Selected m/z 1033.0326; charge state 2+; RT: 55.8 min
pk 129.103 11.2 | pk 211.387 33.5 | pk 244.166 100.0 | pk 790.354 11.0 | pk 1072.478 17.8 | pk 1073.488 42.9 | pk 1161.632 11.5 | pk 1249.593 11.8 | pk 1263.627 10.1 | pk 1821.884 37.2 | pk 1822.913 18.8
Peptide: ESVSAVSMLKPDSLYVDPK
Match probability: 60%
Observed mass: 2064.051 Da
Peak assignments: 129.103 y_1-H2O+, 244.166 y_2+, 1161.632 y_10+, 1821.884 b_17+

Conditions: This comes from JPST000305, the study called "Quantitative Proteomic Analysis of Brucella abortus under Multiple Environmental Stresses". The sample was prepared from Brucella abortus. Cells were washed, sonicated in lysis buffer, then proteins were reduced, alkylated and trypsin-digested in solution. Nano-LC C18, 195 min gradient, Q Exactive HF, data-dependent top-15 HCD, label-free quantification with Proteome Discoverer/SEQUEST. Proteins were digested with trypsin.